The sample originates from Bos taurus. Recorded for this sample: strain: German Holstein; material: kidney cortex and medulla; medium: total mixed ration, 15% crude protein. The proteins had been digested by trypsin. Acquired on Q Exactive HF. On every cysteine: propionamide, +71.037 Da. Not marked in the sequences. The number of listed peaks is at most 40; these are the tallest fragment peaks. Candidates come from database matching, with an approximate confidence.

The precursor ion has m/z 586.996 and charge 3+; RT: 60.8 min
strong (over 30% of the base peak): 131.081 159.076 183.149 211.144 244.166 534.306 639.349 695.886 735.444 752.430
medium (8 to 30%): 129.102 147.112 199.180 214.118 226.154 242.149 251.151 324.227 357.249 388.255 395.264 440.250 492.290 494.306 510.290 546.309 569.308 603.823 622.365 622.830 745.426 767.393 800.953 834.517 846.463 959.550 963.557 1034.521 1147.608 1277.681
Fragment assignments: 129.102 y1-H2O+, 131.081 a2+, 147.112 y1+, 159.076 b2+, 183.149 int PL-CO, 211.144 int PL, 226.154 y2-H2O+, 242.149 int LQ, 244.166 y2+, 251.151 int HL, 324.227 int PLI, 357.249 y3+, 395.264 int APLI, 492.290 int LQHL, 494.306 y4+, 510.290 int PLIAD, 534.306 y14+++, 546.309 y9++, 603.823 y10++, 622.365 y5+, 639.349 y11++, 695.886 y12++, 735.444 y6+, 752.430 y13++, 800.953 y14++, 834.517 y7+, 963.557 y8+, 1277.681 y11+
Peptide call: SAPLIADQEVLQHLPK [0.99]
Molecular formula: C79H131N21O24; Theoretical neutral mass: 1757.9676 Da; Intensity explained: 81%; Bonds covered: 14 of 15; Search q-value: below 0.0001; Organism: Bos taurus; Neutral mass: 1757.966 Da; Order not fixed by the main ion series: S1-A2